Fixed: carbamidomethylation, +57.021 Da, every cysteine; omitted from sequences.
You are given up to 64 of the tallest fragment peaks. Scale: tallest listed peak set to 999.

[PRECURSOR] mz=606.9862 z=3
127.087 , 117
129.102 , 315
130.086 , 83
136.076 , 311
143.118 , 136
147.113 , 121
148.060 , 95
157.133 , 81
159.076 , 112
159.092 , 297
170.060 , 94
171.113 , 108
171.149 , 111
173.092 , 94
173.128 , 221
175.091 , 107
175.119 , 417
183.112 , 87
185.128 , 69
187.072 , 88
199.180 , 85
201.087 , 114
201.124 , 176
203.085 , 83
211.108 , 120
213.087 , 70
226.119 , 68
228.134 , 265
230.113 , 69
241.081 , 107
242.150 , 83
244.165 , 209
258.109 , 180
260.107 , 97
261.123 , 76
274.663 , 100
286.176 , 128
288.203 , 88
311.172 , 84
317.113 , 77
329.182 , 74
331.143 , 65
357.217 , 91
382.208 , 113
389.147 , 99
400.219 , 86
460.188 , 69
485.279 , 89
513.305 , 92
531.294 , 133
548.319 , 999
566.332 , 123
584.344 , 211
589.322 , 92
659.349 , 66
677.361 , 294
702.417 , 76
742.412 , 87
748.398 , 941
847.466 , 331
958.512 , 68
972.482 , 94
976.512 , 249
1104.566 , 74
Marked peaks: y1 +R 175.119 | y2 +I 288.203 | y4 +PY 548.319 | y4(2+) 274.663 | y5 +E 677.361 | y6 +A 748.398 | y7 +V 847.466 | y8 +E 976.512 | y9 +Q 1104.566 | b2 +VQ 228.134 | b3 +T 329.182 | b4 +A 400.219 | b5 +I 513.305 | b6 +A 584.344 | b9 +MQE 972.482 | y4-NH3 531.294 | y5-H2O 659.349 | b2-NH3 211.108 | b3-H2O 311.172 | b4-H2O 382.208 | b6-H2O 566.332 | internal-VA-CO 143.118 | internal-AI-CO 157.133 | internal-VA 171.113 | internal-TA 173.092 | internal-AM-CO 175.091 | internal-AI 185.128 | internal-AE 201.087 | internal-AM 203.085 | internal-QT 230.113 | internal-QE 258.109 | internal-MQ 260.107 | internal-PY 261.123 | internal-TAI 286.176 | internal-AMQ 331.143 | internal-MQE 389.147 | internal-AMQE 460.188 | imm. Y 136.076
Matches:
#1 VQTAIAMQEVAEPYIR | 99%
Modified residues: none; Theoretical neutral mass: 1817.9346 Da; Precursor mass error: +1.2 ppm; Backbone bonds with an ion: 13 of 15; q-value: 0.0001; Observed mass: 1817.937 Da; Order not shown by the fragments: V1-Q2, P13-Y14

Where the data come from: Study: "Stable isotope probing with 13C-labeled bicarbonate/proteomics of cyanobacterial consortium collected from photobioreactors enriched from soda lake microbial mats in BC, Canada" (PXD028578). The sample: organism: cyanobacterial consortium (Candidatus Phormidium alkaliphilum with heterotrophic bacteria); material: cell pellet; treatment: 13C-bicarbonate (2% 13C); setting: stirred photobioreactor, 16:8 h light:dark. Peptides were produced with trypsin as the protease. Acquired on Q Exactive with HCD.